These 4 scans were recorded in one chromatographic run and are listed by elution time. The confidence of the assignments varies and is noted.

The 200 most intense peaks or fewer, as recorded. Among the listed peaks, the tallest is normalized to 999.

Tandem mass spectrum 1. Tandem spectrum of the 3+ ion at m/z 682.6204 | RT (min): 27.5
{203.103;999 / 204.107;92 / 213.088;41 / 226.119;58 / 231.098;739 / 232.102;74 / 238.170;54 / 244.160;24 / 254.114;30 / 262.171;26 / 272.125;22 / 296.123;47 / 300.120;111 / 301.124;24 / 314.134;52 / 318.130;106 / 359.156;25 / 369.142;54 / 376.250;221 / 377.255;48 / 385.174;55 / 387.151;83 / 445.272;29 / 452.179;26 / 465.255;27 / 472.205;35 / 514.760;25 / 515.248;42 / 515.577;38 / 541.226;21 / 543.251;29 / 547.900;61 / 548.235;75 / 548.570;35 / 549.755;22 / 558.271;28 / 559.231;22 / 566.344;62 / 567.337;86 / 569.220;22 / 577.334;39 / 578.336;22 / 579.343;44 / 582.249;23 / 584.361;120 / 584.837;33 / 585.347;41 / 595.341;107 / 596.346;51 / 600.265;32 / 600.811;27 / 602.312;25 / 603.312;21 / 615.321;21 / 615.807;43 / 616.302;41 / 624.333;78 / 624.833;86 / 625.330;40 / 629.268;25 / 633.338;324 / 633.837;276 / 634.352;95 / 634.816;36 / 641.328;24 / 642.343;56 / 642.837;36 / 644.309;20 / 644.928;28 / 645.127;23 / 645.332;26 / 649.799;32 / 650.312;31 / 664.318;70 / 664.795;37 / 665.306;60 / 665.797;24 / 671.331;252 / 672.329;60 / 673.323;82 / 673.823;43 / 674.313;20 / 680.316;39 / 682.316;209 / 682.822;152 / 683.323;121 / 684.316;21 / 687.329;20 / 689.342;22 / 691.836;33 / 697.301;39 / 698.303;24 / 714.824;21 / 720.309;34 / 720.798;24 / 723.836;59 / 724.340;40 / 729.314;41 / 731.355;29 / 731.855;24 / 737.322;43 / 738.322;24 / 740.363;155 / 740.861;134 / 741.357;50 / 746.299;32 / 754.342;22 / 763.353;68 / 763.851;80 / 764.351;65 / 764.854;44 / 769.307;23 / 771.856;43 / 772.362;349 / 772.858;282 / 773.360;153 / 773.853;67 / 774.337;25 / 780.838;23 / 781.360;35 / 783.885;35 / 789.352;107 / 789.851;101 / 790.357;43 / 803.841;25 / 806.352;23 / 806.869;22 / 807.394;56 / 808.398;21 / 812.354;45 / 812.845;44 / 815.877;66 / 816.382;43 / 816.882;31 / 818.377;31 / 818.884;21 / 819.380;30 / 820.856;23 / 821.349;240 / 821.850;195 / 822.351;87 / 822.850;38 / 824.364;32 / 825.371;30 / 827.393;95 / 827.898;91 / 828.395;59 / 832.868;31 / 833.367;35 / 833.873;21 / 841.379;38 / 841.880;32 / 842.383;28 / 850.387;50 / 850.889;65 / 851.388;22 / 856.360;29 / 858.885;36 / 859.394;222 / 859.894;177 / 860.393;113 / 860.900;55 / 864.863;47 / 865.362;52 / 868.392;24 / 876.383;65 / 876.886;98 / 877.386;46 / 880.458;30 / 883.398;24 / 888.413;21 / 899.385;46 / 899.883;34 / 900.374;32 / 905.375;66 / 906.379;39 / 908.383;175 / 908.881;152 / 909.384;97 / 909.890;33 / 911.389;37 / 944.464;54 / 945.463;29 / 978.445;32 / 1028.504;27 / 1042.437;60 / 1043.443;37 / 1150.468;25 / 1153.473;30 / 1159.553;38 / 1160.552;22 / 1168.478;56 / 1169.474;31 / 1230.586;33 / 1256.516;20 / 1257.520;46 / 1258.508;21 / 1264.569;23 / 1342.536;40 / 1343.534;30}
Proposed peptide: TESSPSEASQHSM(+15.99)QS(+79.97)PQK(+4.03)
Confidence in the match: 0.98
Modified residues: oxidation on M13, phosphorylation on S15 and a SILAC label on K18
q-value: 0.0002
Neutral mass: 2044.839 Da
Peak labels:
* 203.103 = a(2)
* 231.098 = b(2)
* 772.362 = y(14)-H3PO4++
* 772.858 = y(14)-H3PO4++ isotope
* 821.349 = y(14)++
* 859.394 = y(16)-H3PO4++
* 376.250 = y(3)
* 821.850 = y(14)++ isotope
* 859.894 = y(16)-H3PO4++ isotope
* 908.383 = y(16)++
* 773.360 = y(14)-H3PO4++ 2nd isotope
* 908.881 = y(16)++ isotope
* 860.393 = y(16)-H3PO4++ 2nd isotope
* 300.120 = b(3)-H2O
* 789.352 = y(14)-CH4SO++
* 318.130 = b(3)
* 789.851 = y(14)-CH4SO++ isotope
* 876.886 = y(16)-CH4SO++ isotope
* 909.384 = y(16)++ 2nd isotope
* 204.107 = a(2) isotope
* 822.351 = y(14)++ 2nd isotope
* 387.151 = b(4)-H2O
* 232.102 = b(2) isotope
* 905.375 = y(7)
* 815.877 = y(15)-H3PO4++
* 876.383 = y(16)-CH4SO++
* 1042.437 = y(8)
* 723.836 = y(13)-H3PO4++
* 226.119 = int. PQ
* 807.394 = y(7)-H3PO4
* 860.900 = y(16)-H3PO4++ 3rd isotope
* 385.174 = int. PSEA
* 944.464 = y(8)-H3PO4
* 314.134 = int. PSE
* 865.362 = y(15)++ isotope
* 377.255 = y(3) isotope
* 296.123 = int. PSE-H2O
* 864.863 = y(15)++
* 1257.520 = y(10)
* 877.386 = y(16)-CH4SO++ 2nd isotope
* 812.845 = y(14)-NH3++
* 790.357 = y(14)-CH4SO++ 2nd isotope
* 816.382 = y(15)-H3PO4++ isotope
* 213.088 = b(2)-H2O
* 729.314 = y(12)++
* 724.340 = y(13)-H3PO4++ isotope
* 906.379 = y(7) isotope
* 680.316 = y(12)-H3PO4++
* 1159.553 = y(10)-H3PO4
* 822.850 = y(14)++ 3rd isotope
* 841.379 = y(7)-CH4SO
* 1043.443 = y(8) isotope
* 472.205 = int. PSEAS
* 833.367 = y(15)-CH4SO++ isotope
* 720.309 = y(12)-H2O++
* 909.890 = y(16)++ 3rd isotope
* 1230.586 = y(11)-H3PO4
* 600.265 = int. PSEASQ
* 832.868 = y(15)-CH4SO++
* 816.882 = y(15)-H3PO4++ 2nd isotope
* 1153.473 = y(9)-NH3
* 445.272 = y(4)-H3PO4
* 856.360 = y(15)-NH3++
* 543.251 = y(4)
* 945.463 = y(8)-H3PO4 isotope
* 842.383 = y(7)-CH4SO isotope
* 262.171 = y(2)-NH3
* 629.268 = y(10)++
* 359.156 = int. SSPS
* 301.124 = b(3)-H2O isotope
* 720.798 = y(12)-NH3++
* 1264.569 = y(11)-CH4SO
* 754.342 = y(6)-CH4SO
* 272.125 = y(4)++
* 1160.552 = y(10)-H3PO4 isotope
* 808.398 = y(7)-H3PO4 isotope
* 833.873 = y(15)-CH4SO++ 2nd isotope

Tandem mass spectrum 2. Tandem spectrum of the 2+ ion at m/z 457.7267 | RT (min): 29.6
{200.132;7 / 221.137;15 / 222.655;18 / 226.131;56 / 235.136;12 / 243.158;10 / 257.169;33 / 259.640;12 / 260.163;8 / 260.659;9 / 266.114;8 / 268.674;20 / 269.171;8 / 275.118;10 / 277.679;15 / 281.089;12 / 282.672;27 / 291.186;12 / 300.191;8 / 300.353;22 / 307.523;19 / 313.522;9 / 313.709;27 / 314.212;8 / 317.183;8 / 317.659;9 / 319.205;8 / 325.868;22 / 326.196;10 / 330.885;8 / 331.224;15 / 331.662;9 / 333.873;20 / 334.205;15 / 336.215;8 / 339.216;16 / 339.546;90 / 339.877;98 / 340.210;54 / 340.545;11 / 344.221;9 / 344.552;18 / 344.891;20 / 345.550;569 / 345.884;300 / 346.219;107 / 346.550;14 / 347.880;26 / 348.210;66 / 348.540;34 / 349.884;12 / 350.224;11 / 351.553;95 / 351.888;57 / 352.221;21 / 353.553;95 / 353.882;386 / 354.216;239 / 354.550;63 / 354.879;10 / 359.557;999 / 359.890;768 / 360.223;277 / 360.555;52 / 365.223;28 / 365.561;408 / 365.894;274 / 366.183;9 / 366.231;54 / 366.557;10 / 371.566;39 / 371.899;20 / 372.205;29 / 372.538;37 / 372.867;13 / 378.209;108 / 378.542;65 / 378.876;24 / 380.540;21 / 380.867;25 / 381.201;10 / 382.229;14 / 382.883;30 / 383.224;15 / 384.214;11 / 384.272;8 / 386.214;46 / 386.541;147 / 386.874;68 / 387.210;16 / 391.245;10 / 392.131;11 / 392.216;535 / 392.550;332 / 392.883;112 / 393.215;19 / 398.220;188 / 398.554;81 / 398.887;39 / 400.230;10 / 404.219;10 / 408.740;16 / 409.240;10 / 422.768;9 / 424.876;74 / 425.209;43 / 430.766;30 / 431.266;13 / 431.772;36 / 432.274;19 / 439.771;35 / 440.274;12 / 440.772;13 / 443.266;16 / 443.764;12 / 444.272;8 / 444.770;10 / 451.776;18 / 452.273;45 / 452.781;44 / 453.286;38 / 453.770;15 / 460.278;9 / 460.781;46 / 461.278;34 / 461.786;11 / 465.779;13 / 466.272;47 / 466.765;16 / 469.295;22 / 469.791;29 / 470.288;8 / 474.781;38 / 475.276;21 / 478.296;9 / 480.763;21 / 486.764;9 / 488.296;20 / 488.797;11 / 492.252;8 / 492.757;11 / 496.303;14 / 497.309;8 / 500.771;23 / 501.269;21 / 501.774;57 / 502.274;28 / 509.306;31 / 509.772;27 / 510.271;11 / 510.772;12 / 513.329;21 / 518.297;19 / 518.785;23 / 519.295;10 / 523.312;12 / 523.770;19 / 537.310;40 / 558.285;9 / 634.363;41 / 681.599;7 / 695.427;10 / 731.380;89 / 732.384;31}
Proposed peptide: LS(+79.97)PATPSR(+6.02)
Confidence in the match: 0.40
Neutral mass: 913.439 Da
Peak labels:
* 466.272 = y(4)
* 634.363 = y(6)
* 537.310 = y(5)
* 365.223 = y(3)
* 408.740 = prec-H3PO4++
* 281.089 = b(2)
* 409.240 = prec-H3PO4++ isotope

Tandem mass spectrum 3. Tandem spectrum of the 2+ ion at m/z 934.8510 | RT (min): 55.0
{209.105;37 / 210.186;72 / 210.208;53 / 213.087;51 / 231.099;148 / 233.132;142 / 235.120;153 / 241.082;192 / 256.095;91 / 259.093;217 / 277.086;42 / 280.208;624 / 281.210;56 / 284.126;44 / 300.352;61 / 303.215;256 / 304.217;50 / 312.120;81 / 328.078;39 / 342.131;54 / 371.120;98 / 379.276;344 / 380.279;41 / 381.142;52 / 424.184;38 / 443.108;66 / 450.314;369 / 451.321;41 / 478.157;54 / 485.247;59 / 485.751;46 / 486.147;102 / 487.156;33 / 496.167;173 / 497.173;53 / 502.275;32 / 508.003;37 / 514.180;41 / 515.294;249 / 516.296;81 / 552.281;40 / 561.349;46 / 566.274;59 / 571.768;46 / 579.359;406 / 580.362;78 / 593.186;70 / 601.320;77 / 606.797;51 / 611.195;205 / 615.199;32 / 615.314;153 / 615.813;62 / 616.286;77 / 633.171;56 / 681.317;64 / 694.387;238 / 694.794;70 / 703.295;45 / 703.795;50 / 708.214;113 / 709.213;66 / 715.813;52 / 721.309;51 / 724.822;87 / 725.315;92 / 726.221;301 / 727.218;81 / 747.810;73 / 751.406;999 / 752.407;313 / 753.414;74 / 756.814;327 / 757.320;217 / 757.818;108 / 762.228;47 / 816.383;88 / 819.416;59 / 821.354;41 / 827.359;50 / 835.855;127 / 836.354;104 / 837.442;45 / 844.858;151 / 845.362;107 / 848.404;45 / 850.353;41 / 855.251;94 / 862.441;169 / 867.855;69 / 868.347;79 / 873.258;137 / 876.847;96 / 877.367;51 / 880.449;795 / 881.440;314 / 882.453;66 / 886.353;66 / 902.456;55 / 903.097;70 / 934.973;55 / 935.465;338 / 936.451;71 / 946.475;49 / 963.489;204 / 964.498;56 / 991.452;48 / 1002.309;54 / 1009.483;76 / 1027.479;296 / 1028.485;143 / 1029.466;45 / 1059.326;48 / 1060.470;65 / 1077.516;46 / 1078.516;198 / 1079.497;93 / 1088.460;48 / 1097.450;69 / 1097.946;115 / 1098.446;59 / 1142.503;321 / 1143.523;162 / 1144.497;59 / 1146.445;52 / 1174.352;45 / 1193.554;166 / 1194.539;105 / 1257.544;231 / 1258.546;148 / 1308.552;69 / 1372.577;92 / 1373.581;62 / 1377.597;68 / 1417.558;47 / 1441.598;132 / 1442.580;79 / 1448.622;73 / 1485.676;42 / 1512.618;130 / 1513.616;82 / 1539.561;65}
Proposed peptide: EEAS(+79.97)DDDM(+15.99)EGDEAVVR(+6.02)
Confidence in the match: 0.99
Modified residues: phosphorylation on S4, oxidation on M8 and a heavy SILAC label on R16
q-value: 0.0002
Neutral mass: 1867.687 Da
Peak labels:
* 751.406 = y(7)
* 880.449 = y(8)
* 280.208 = y(2)
* 579.359 = y(5)
* 450.314 = y(4)
* 379.276 = y(3)
* 756.814 = y(14)-H3PO4++
* 1142.503 = y(10)
* 752.407 = y(7) isotope
* 1027.479 = y(9)
* 694.387 = y(6)
* 1257.544 = y(11)
* 757.320 = y(14)-H3PO4++ isotope
* 259.093 = b(2)
* 963.489 = y(9)-CH4SO
* 1078.516 = y(10)-CH4SO
* 241.082 = b(2)-H2O
* 862.441 = y(8)-H2O
* 1258.546 = y(11) isotope
* 231.099 = a(2)
* 1028.485 = y(9) isotope
* 1441.598 = y(13)-H3PO4
* 1512.618 = y(14)-H3PO4
* 757.818 = y(14)-H3PO4++ 2nd isotope
* 1372.577 = y(12)
* 1513.616 = y(14)-H3PO4 isotope
* 312.120 = b(3)-H2O
* 580.362 = y(5) isotope
* 1009.483 = y(9)-H2O
* 753.414 = y(7) 2nd isotope
* 1539.561 = y(13)
* 1373.581 = y(12) isotope
* 281.210 = y(2) isotope
* 964.498 = y(9)-CH4SO isotope
* 721.309 = y(13)-H3PO4++
* 561.349 = y(5)-H2O
* 571.768 = y(10)++
* 277.086 = int. M(+15.99)E
* 380.279 = y(3) isotope
* 514.180 = b(5)-H3PO4
* 451.321 = y(4) isotope
* 821.354 = y(15)-H3PO4++

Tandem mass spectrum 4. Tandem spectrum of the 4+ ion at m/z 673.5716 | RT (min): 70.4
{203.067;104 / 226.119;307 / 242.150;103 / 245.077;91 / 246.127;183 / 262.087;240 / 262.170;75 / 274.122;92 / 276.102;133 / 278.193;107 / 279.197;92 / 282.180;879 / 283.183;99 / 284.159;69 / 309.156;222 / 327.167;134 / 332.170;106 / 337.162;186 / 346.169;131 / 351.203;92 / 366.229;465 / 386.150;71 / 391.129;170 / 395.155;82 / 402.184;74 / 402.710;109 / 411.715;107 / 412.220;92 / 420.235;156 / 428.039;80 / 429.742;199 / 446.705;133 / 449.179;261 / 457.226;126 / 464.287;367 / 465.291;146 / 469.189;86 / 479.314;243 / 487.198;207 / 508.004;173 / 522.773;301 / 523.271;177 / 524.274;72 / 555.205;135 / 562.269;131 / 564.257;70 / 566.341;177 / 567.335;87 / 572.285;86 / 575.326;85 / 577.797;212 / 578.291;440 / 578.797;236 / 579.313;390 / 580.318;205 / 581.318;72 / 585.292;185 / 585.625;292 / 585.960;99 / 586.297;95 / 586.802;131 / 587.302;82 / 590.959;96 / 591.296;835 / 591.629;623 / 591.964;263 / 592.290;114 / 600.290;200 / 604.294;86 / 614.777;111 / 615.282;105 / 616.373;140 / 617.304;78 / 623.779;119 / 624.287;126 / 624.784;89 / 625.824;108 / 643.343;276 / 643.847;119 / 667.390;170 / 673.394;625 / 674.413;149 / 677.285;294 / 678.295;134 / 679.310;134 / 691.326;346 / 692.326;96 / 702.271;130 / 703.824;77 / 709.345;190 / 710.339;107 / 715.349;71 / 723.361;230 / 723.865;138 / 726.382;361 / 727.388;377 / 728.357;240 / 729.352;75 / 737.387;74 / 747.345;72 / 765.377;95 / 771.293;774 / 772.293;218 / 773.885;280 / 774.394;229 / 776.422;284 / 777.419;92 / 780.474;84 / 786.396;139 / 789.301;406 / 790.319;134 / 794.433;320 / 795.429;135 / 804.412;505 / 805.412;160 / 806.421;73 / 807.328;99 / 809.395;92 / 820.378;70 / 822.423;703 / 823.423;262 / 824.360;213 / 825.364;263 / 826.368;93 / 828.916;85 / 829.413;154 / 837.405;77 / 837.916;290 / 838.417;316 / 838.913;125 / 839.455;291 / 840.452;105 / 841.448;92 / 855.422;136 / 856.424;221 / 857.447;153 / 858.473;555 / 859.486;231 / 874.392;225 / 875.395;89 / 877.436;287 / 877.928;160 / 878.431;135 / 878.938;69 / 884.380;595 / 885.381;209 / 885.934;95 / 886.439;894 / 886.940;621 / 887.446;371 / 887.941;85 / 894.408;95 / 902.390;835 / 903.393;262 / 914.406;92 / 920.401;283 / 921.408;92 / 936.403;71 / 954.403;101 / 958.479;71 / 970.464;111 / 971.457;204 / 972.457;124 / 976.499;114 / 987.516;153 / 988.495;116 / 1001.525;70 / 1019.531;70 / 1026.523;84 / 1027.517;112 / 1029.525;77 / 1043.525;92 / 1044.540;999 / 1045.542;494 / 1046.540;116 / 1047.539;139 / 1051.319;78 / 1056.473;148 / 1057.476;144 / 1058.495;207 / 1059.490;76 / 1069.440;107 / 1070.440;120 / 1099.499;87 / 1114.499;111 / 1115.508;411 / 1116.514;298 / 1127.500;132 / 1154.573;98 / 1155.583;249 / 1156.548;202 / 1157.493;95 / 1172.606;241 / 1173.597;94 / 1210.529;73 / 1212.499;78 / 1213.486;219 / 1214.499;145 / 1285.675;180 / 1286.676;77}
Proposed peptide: EGS(+79.97)GR(+6.02)FSLPGATC(+57.02)LQGEGQGHLSQK(+4.03)
Confidence in the match: 0.98
Modified residues: phosphorylation on S3, a heavy SILAC label on R5, carbamidomethylation on C13 and a SILAC label on K25
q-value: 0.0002
Neutral mass: 2690.257 Da
Peak labels:
* 1044.540 = y(10)
* 886.439 = y(17)++
* 902.390 = b(8)-H2O
* 591.296 = y(17)+++
* 822.423 = b(8)-H3PO4
* 591.629 = y(17)+++ isotope
* 886.940 = y(17)++ isotope
* 858.473 = y(8)
* 1045.542 = y(10) isotope
* 366.229 = y(3)
* 578.291 = y(11)-NH3++
* 789.301 = b(7)-H2O
* 887.446 = y(17)++ 2nd isotope
* 838.417 = y(16)++ isotope
* 226.119 = int. PGA
* 522.773 = y(10)++
* 837.916 = y(16)++
* 877.436 = y(17)-H2O++
* 920.401 = b(8)
* 773.885 = y(14)++
* 643.343 = y(12)++
* 591.964 = y(17)+++ 2nd isotope
* 823.423 = b(8)-H3PO4 isotope
* 903.393 = b(8)-H2O isotope
* 1155.583 = y(11)-NH3
* 479.314 = y(4)
* 1172.606 = y(11)
* 262.087 = int. TC(+57.02)
* 578.797 = y(11)-NH3++ isotope
* 723.361 = y(13)++
* 774.394 = y(14)++ isotope
* 577.797 = y(11)-H2O++
* 487.198 = int. PGATC(+57.02)
* 429.742 = y(8)++
* 709.345 = b(7)-H3PO4
* 246.127 = int. C(+57.02)L-CO
* 1285.675 = y(12)
* 523.271 = y(10)++ isotope
* 829.413 = y(16)-H2O++ isotope
* 987.516 = y(9)
* 1056.473 = b(10)-H2O
* 1057.476 = b(10)-H2O isotope
* 616.373 = y(5)
* 1047.539 = b(11)-H3PO4
* 723.865 = y(13)++ isotope
* 555.205 = b(5)-H2O
* 327.167 = int. PGAT
* 1127.500 = b(11)-H2O
* 586.802 = y(11)++
* 702.271 = b(6)-H2O
* 838.913 = y(16)++ 2nd isotope
* 643.847 = y(12)++ isotope
* 623.779 = b(12)++
* 1046.540 = y(10) 2nd isotope
* 976.499 = b(10)-H3PO4
* 1027.517 = y(10)-NH3
* 614.777 = b(12)-H2O++
* 411.715 = b(8)-H3PO4++
* 615.282 = b(12)-H2O++ isotope
* 242.150 = int. LQ
* 765.377 = y(14)-NH3++
* 921.408 = b(8) isotope
* 809.395 = y(15)++
* 412.220 = b(8)-H3PO4++ isotope
* 274.122 = int. C(+57.02)L
* 887.941 = y(17)++ 3rd isotope
* 828.916 = y(16)-H2O++
* 1026.523 = y(10)-H2O
* 587.302 = y(11)++ isotope
* 395.155 = b(7)-H2O++
* 1286.676 = y(12) isotope
* 262.170 = y(2)-NH3
* 402.184 = int. C(+57.02)LQ
* 564.257 = b(11)-H2O++

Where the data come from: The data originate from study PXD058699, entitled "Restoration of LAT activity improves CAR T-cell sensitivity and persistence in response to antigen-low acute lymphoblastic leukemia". The sample was sourced from Homo sapiens. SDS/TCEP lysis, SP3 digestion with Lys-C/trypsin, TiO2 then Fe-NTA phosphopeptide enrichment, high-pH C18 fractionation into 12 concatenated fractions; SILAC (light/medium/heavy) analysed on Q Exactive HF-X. Conditions of this sample: strain: Jurkat (CD22BBz CAR clone) co-incubated with NALM6; material: cells; time: 15 min co-incubation; extract: phosphopeptides (TiO2 and Fe-NTA enrichment); fraction: high pH fraction 11. Cleavage enzyme: trypsin. Instrument and fragmentation method: Q Exactive HF-X, HCD.